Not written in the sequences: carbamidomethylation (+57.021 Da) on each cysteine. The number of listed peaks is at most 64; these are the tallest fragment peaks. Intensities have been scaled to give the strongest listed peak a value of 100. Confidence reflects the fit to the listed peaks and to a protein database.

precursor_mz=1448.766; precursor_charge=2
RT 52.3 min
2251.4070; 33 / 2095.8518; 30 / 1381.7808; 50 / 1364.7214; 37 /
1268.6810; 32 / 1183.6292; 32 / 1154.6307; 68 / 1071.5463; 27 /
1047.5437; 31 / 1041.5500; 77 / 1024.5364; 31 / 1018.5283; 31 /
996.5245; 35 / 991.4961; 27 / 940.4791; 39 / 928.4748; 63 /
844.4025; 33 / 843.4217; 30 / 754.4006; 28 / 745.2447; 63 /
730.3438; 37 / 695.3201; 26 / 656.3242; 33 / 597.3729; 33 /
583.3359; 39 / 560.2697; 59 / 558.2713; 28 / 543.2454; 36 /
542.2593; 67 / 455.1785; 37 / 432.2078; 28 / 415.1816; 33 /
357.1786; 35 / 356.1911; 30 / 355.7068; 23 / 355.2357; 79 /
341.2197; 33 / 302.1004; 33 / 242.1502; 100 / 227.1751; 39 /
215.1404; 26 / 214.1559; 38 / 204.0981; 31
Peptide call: TIDDLKNQILNLTTDNANILLQIDNA
Reliability: 90%
Competing matches: n/a
Theoretical neutral mass: 2895.5189 Da; Species: Homo sapiens
Assignments: 204.10 = y2, 214.16 = internal-QI-CO, 215.14 = b2, 227.18 = internal-IL, 242.15 = internal-QI, 302.10 = y3-NH3, 341.22 = internal-ILN, 355.24 = internal-QIL, 356.19 = internal-NQI, 357.18 = internal-QID, 415.18 = y4-NH3, 432.21 = y4, 542.26 = y5-H2O, 543.25 = y5-NH3, 558.27 = b5, 560.27 = y5, 656.32 = y6-NH3, 928.47 = b8, 996.52 = y9-NH3, 1024.54 = b9-NH3, 1041.55 = b9, 1047.54 = b19-NH3 2+, 1154.63 = b10, 1268.68 = b11, 1364.72 = b12-NH3, 1381.78 = b12

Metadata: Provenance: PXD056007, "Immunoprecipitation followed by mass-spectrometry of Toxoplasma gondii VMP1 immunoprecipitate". The analysed material came from Toxoplasma gondii RH. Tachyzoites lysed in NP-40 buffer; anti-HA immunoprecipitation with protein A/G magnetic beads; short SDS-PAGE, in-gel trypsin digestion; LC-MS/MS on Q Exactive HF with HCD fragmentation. Experimental condition: strain: RH TIR1; material: tachyzoites grown in human foreskin fibroblasts; genotype: parental (RHTIR1); treatment: no auxin (IAA); time: 48 h post-infection; extract: anti-HA immunoprecipitate. Enzyme used for proteolysis: trypsin. Setup: Q Exactive HF, HCD.